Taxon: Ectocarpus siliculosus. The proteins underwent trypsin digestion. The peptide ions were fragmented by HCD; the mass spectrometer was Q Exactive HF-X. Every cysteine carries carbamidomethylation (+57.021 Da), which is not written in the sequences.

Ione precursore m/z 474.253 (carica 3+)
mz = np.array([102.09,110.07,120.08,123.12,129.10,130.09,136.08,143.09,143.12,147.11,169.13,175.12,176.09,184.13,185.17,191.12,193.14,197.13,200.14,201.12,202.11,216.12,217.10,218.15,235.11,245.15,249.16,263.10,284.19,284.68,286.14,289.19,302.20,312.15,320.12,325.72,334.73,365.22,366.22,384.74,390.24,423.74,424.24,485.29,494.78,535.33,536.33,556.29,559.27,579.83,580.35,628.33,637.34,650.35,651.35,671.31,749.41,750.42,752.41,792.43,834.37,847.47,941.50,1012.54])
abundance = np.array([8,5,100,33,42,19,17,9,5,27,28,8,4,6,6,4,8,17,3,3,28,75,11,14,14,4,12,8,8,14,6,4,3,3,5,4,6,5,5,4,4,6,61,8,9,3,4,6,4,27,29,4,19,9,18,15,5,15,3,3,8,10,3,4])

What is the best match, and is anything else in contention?
FDGLVDRVETAAK, almost certain

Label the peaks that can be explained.
imm. F at 120.08; y1-18 at 129.10; y1 at 147.11; y11^2+ at 579.83; y12^2+ at 637.34; y1-17 at 130.09; y2 at 218.15; a2 at 235.11; y9^2+ at 494.78; b2 at 263.10; DGL internal at 286.14; b3 at 320.12; y4 at 390.24; y3 at 289.19; y2-18 at 200.14; y2-17 at 201.12

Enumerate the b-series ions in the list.
b2 and b3.

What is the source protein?
TolA protein (Esi_0030_0106, D8LKJ5), residues 61 to 73.